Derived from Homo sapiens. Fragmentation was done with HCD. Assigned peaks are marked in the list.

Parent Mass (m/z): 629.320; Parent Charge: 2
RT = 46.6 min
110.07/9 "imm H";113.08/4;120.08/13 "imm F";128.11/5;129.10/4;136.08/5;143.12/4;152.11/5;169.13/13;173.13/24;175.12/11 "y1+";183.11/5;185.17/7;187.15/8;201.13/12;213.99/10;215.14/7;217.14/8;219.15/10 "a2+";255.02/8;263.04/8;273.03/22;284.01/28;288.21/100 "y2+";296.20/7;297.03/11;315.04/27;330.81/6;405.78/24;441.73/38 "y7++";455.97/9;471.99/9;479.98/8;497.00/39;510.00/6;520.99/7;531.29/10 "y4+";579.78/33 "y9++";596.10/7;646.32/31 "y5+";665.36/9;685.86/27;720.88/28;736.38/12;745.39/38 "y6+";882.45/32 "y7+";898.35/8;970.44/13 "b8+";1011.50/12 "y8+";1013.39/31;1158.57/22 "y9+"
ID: VFEHVDQDLR
Conf.: 0.99
Chemical formula: C55H84N16O18
Monoisotopic mass: 1256.6149 Da
Bond coverage: 8 of 9
Species: Homo sapiens
Observed mass: 1256.625 Da
Order not fixed by the main ion series: Q7-D8